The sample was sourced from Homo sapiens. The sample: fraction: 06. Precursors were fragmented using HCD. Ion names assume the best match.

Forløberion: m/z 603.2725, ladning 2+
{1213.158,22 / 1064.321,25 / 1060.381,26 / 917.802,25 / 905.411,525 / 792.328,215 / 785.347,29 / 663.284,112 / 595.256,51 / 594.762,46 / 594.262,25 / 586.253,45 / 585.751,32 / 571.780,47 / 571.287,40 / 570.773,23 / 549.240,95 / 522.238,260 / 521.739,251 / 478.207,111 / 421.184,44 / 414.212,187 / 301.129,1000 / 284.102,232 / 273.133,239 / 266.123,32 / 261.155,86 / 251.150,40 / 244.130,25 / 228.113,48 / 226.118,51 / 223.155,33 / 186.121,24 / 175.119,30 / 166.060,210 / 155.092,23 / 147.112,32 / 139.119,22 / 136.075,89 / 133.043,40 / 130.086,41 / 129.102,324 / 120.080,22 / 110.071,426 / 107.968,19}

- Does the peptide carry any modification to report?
  Yes, the peptide has carbamidomethylation on C8.

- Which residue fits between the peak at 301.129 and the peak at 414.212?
  A residue mass of 113.084, that of leucine or isoleucine (L/I), matches the observed gap of 113.083.

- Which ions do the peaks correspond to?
  147.112 -> y1; 261.155 -> y2; 421.184 -> y3; 478.207 -> y4; 549.240 -> y5; 663.284 -> y6; 792.328 -> y7; 905.411 -> y8; 521.739 -> y9++; 301.129 -> b2; 414.212 -> b3; 785.347 -> b7; 129.102 -> y1-H2O; 130.086 -> y1-NH3; 244.130 -> y2-NH3; 273.133 -> a2; 594.262 -> prec-H2O++; 594.762 -> prec-NH3++; 223.155 -> int HL-CO; 251.150 -> int HL; 110.071 -> imm. H; 133.043 -> imm. C(cam); 136.075 -> imm. Y; 522.238 -> y9++ 13C

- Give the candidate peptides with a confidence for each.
  YHLENAGC[Carbamidomethyl]NK, 0.99